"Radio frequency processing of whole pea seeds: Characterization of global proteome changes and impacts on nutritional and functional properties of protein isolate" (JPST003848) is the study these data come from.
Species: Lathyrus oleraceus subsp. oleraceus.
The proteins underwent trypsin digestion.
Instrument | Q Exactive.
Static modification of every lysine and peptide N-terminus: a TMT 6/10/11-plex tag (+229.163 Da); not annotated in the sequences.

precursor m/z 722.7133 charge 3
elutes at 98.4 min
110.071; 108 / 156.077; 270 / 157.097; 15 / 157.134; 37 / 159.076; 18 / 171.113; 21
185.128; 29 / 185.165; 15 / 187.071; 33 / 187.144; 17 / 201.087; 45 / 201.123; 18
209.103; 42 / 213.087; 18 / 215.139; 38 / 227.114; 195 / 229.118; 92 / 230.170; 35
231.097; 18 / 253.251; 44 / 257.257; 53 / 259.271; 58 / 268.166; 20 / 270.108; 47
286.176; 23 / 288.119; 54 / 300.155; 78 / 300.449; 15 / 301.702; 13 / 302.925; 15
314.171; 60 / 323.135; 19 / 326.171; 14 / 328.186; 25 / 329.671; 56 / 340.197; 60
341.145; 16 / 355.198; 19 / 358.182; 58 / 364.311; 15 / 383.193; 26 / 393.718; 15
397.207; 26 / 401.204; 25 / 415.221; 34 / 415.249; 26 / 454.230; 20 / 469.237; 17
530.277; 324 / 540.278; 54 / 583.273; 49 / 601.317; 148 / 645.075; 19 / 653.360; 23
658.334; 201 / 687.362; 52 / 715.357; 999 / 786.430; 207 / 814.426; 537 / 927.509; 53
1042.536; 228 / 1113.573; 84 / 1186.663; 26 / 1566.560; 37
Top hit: GQDAGGVLDAIGETIAEIAH
Confidence: high
Modified residues: only the fixed ones | Precursor mass error: +0.6 ppm | Bonds covered: 15 of 19 | Neutral mass: 2165.118 Da | Specificity: one end was not made by the enzyme | Order taken from the database: G1-Q2, I11-T14
Peak assignments: 156.08 y1, 227.11 y2, 340.20 y3, 469.24 y4, 540.28 y5, 653.36 y6, 415.25 b2, 530.28 b3, 601.32 b4, 658.33 b5, 715.36 b6, 814.43 b7, 927.51 b8, 1042.54 b9, 1113.57 b10, 209.10 y2-18, 687.36 a6, 786.43 a7, 157.10 internal-GV, 157.13 internal-AI-28, 159.08 internal-DA-28, 171.11 internal-IG, 185.13 internal-AI, 187.07 internal-DA, 187.14 internal-TI-28, 201.09 internal-AE, 201.12 internal-LD-28, 213.09 internal-ET-18, 215.14 internal-TI, 229.12 internal-LD, 231.10 internal-ET, 268.17 internal-TIA-18, 270.11 internal-GET-18, 286.18 internal-TIA, 288.12 internal-GET, 300.16 internal-LDA, 314.17 internal-IAE, 328.19 internal-VLD, 401.20 internal-IGET, 415.22 internal-ETIA, 110.07 immonium H, 230.17 tag ion